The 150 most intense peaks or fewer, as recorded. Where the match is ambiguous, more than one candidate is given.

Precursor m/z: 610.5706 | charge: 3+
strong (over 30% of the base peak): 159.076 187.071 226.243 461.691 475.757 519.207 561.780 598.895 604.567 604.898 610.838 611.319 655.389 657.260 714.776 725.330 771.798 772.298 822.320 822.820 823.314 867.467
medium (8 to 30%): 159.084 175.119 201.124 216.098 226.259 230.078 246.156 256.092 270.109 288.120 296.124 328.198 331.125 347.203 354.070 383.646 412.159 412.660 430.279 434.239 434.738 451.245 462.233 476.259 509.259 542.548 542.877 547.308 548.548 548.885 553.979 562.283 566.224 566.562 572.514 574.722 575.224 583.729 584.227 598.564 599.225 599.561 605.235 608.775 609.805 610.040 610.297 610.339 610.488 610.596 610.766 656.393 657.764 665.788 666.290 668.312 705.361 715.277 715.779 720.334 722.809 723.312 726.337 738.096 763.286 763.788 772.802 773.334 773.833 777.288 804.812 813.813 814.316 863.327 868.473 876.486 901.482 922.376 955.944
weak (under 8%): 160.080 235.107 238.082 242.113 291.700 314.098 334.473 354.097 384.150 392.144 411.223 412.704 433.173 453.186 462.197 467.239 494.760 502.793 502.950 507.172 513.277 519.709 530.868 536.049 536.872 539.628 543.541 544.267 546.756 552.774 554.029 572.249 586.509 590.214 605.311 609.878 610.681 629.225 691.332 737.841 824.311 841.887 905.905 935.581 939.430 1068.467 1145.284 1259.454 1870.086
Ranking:
* DATNDFEDVGHS[+79.9663]DTAR [99%]
Chemical formula: C70H105N22O34P
Calculated mass: 1828.6901 Da
Matched intensity: 53%
Bonds covered: 14 of 15
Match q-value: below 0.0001
Protein match: Cytochrome b5 isoform E (CYTB5-E, Q42342)
Position in protein: 54-69
Neutral mass: 1828.690 Da
Stretches of unproven order: D1-A2
Interpreted peaks: a2 = 159.076, a2 13C = 160.080, y1 = 175.119, b2 = 187.071, int(TN) = 216.098, int(ND) = 230.078, y2 = 246.156, b3-H2O = 270.109, b3 = 288.120, int(TND) = 331.125, y3 = 347.203, y6++ = 383.646, y6++ 13C = 384.150, int(DFE) = 392.144, y7++ = 412.159, y7++ 13C = 412.660, y8-H3PO4++ = 412.704, y8-NH3++ = 453.186, y8++ = 461.691, y8++ 13C = 462.197, y4 = 462.233, int(DFED) = 507.172, y9++ = 519.207, y9++ 13C = 519.709, y14+++ = 548.548, y14+++ 13C = 548.885, y10-H2O++ = 574.722, y10-H2O++ 13C = 575.224, y10++ = 583.729, y10++ 13C = 584.227, precursor-H2O+++ = 604.567, precursor-H2O+++ 13C = 604.898, precursor-H2O+++ 13C2 = 605.235, y5 = 629.225, y11++ = 657.260, y11++ 13C = 657.764, y12-H3PO4++ = 665.788, y12-H3PO4++ 13C = 666.290, y6-H3PO4 = 668.312, y12++ = 714.776, y12++ 13C = 715.277, y12++ 13C2 = 715.779, y13-H3PO4++ = 722.809, y13-H3PO4++ 13C = 723.312, y7-H3PO4 = 725.330, y7-H3PO4 13C = 726.337, y13-NH3++ = 763.286, y13-NH3++ 13C = 763.788, y13++ = 771.798, y13++ 13C = 772.298, y13++ 13C2 = 772.802, y14-H3PO4++ = 773.334, y14-H3PO4++ 13C = 773.833, y14-NH3++ = 813.813, y14-NH3++ 13C = 814.316, y14++ = 822.320, y14++ 13C = 822.820, y14++ 13C2 = 823.314, y8 = 922.376, y9-H3PO4 = 939.430, y10-H3PO4 = 1068.467

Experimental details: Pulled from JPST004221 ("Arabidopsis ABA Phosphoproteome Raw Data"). Organism: Arabidopsis thaliana. Experimental condition: strain: Col-0; genotype: wild type; material: root; treatment: abscisic acid (ABA); dose: 50 µM; time: 0 min; extract: phosphopeptide enrichment (HAMMOC). Proteolysis was carried out with trypsin. MS instrument: Q Exactive | fragmentation: HCD.